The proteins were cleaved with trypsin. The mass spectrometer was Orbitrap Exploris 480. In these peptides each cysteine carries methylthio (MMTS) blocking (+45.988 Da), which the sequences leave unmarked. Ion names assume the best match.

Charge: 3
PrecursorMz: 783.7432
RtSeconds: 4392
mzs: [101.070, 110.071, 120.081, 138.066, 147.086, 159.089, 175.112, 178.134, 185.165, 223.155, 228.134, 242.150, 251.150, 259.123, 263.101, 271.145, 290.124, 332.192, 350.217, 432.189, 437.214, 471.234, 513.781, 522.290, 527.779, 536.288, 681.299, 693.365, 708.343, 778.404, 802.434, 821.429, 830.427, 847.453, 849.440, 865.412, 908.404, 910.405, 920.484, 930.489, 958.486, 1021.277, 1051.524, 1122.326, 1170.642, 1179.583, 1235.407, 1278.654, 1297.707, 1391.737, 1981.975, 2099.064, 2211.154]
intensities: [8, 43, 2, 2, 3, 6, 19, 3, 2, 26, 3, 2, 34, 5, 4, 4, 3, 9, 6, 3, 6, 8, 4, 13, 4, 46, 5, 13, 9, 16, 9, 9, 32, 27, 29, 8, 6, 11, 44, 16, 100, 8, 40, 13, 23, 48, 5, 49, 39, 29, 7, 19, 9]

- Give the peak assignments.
  y3 437.214; y4 536.288; y6 778.404; y7 849.440; y8 920.484; y9 1051.524; y10 1179.583; y11 1278.654; y12 1391.737; y18 2099.064; b2 251.150; b3 350.217; b6 693.365; b7 830.427; b8 958.486; b10 1170.642; y17-H2O 1981.975; b8-NH3²⁺ 471.234; b9-NH3²⁺ 527.779; a2 223.155; a7 802.434; a8 930.489; int VQ 228.134; int QI 242.150; int FD 263.101; Q immonium 101.070; H immonium 110.071; F immonium 120.081

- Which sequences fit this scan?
  HLVQTNHQIVQMAAELVFDR
Probability: 0.99

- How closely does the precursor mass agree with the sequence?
  By calculation the m/z is 783.7426, which means an error of +0.8 ppm.

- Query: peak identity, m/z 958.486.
  The identity of the m/z 958.486 peak is b8: the first 8 residues (HLVQTNHQ), charge 1+.

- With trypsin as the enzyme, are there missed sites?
  Zero missed sites.

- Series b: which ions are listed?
  b2, b3, b6, b7, b8 and b10.